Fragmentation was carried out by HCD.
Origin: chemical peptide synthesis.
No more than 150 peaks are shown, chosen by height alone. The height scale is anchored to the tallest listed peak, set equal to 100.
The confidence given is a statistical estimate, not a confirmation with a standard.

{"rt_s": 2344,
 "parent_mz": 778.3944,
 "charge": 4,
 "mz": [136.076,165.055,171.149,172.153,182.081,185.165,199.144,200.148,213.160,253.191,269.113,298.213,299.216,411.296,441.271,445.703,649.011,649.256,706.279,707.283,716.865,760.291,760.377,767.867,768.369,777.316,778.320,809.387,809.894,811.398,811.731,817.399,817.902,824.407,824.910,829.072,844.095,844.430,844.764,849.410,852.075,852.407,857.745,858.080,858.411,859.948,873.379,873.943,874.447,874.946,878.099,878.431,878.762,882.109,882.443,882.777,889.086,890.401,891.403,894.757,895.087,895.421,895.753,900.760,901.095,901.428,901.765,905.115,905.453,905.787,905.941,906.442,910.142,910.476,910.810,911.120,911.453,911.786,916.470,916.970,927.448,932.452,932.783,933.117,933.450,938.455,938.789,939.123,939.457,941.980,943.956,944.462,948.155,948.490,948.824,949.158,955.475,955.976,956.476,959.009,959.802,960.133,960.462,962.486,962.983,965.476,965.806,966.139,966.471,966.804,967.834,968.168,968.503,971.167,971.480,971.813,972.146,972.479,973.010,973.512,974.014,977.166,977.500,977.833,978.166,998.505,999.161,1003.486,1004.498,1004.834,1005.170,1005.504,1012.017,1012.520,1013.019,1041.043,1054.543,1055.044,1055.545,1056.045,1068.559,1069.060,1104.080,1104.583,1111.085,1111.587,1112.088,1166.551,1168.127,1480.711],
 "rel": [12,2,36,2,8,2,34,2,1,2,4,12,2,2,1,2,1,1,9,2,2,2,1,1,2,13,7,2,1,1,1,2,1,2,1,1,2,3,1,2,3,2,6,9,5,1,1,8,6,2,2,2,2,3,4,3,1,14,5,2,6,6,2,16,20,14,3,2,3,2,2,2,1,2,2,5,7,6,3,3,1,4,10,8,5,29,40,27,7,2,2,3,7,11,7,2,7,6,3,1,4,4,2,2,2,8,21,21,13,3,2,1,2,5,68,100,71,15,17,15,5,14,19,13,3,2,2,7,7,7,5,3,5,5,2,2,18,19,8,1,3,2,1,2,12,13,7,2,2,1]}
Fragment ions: [(182.081, "y1"), (269.113, "y2"), (649.256, "y5"), (706.279, "y6"), (890.401, "y8"), (445.703, "y8^2"), (1003.486, "y9"), (1166.551, "y10"), (1480.711, "y13"), (809.387, "y14^2"), (943.956, "y17^2"), (857.745, "y23^3"), (900.760, "y24^3"), (938.455, "y25^3"), (971.480, "y26^3"), (1004.498, "y27^3"), (199.144, "b2"), (298.213, "b3"), (411.296, "b4"), (916.470, "b17^2"), (973.010, "b18^2"), (649.011, "b18^3"), (1054.543, "b19^2"), (1111.085, "b20^2"), (910.142, "b25^3"), (948.155, "b26^3"), (977.166, "b27^3"), (760.291, "y7-NH3"), (873.379, "y8-NH3"), (171.149, "a2"), (185.165, "int. VL-CO"), (213.160, "int. VL"), (441.271, "int. VVLE"), (136.076, "Imm-Y"), (172.153, "a2 M+1"), (200.148, "b2 M+1"), (299.216, "b3 M+1"), (707.283, "y6 M+1"), (809.894, "y14^2 M+1"), (858.080, "y23^3 M+1"), (858.411, "y23^3 M+2"), (891.403, "y8 M+1"), (901.095, "y24^3 M+1"), (901.428, "y24^3 M+2"), (901.765, "y24^3 M+3"), (910.476, "b25^3 M+1"), (910.810, "b25^3 M+2"), (916.970, "b17^2 M+1"), (938.789, "y25^3 M+1"), (939.123, "y25^3 M+2"), (939.457, "y25^3 M+3"), (944.462, "y17^2 M+1"), (948.490, "b26^3 M+1"), (948.824, "b26^3 M+2"), (949.158, "b26^3 M+3"), (971.813, "y26^3 M+1"), (972.146, "y26^3 M+2"), (972.479, "y26^3 M+3"), (973.512, "b18^2 M+1"), (974.014, "b18^2 M+2"), (977.500, "b27^3 M+1"), (977.833, "b27^3 M+2"), (978.166, "b27^3 M+3"), (1004.834, "y27^3 M+1"), (1005.170, "y27^3 M+2"), (1005.504, "y27^3 M+3"), (1055.044, "b19^2 M+1"), (1055.545, "b19^2 M+2"), (1056.045, "b19^2 M+3"), (1111.587, "b20^2 M+1"), (1112.088, "b20^2 M+2")]
Sequence: VVVLESRPTENPTAHSNLYILAGHENSY
P(correct): 0.99
Chemical formula: C137H212N38O45
Theoretical neutral mass: 3109.5469 Da
Intensity explained: 73%
Backbone bonds with an ion: 17 of 27
Precursor neutral mass: 3109.548 Da